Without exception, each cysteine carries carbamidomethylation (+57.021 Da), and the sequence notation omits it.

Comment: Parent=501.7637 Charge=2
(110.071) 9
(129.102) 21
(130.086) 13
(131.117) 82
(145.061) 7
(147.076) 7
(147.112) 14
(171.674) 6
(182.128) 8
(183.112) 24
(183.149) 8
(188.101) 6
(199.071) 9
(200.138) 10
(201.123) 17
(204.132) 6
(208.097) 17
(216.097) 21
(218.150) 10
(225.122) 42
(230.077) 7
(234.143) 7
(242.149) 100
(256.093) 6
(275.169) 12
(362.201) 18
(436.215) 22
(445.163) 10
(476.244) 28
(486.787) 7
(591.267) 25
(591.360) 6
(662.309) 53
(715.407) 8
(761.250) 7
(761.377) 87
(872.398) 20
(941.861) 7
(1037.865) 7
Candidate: LQVADNSGAK
Posterior probability: 99%
Elemental formula: C41H71N13O16; Calculated monoisotopic mass: 1001.5142 Da; Share of listed intensity explained: 68%; Backbone bonds with an ion: 8 of 9; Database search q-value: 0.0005; Observed mass: 1001.513 Da; Order not fixed by the main ion series: L1-Q2
Identified fragments:
ion	m/z
b2+	242.149
y8+	761.377
y7+	662.309
b2-NH3+	225.122
y5+	476.244
y6+	591.267
y9-H2O++	436.215
int. SGA	216.097
y1-H2O+	129.102
y9-NH3+	872.398
y4+	362.201
y2-NH3+	201.123
y1+	147.112
y1-NH3+	130.086
y3+	275.169
y2+	218.150
y2-H2O+	200.138
int. DN	230.077
int. SG	145.061

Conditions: The proteins had been digested by trypsin. The mass spectrometer used was Q Exactive, with HCD as the fragmentation method.